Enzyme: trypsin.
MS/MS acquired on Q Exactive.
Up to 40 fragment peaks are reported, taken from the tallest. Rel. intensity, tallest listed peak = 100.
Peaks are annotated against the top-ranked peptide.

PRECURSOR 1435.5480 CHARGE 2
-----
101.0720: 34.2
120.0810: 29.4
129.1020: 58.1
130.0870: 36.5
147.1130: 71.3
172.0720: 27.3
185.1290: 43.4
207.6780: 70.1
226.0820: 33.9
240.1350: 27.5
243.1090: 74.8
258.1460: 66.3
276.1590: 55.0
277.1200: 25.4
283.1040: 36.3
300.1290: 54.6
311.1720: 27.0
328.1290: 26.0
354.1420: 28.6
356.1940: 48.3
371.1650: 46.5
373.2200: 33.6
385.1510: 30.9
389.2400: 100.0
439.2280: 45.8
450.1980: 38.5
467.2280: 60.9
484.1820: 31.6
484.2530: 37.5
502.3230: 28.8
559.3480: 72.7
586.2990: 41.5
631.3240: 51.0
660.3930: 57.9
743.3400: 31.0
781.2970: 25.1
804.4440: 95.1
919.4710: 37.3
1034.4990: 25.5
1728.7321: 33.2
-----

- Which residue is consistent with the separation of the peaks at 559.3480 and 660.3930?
  Peak-to-peak difference 101.0450; matches threonine (T), residue mass 101.0477.

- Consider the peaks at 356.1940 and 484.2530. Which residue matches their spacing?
  Delta = 128.0590; match: glutamine (Q) (residue mass 128.0586).

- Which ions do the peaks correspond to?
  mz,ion
147.1130,y1 +K
276.1590,y2 +E
389.2400,y3 +L
502.3230,y4 +L
559.3480,y5 +G
660.3930,y6 +T
804.4440,y8 +GS
919.4710,y9 +D
1034.4990,y10 +D
185.1290,b2 +LA
356.1940,b4 +GN
484.2530,b5 +Q
631.3240,b6 +F
129.1020,y1-H2O
130.0870,y1-NH3
258.1460,y2-H2O
467.2280,b5-NH3
743.3400,b7-NH3
172.0720,internal GN
243.1090,internal NQ
277.1200,internal FE
300.1290,internal GNQ
371.1650,internal AGNQ
101.0720,imm. Q
120.0810,imm. F

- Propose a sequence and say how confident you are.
  LAGNQFEGEPNS[+79.9663]DDS[+79.9663]DDDGSTGLLEK (confidence 99%)

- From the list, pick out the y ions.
  y1, y2, y3, y4, y5, y6, y8, y9 and y10.

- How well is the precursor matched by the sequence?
  With a calculated m/z of 1435.5499, the error comes to -1.3 ppm.

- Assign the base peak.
  The peak at m/z 389.2400 comes from y3, that is, the last 3 residues (LEK), charge 1+.

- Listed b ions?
  b2, b4, b5 and b6.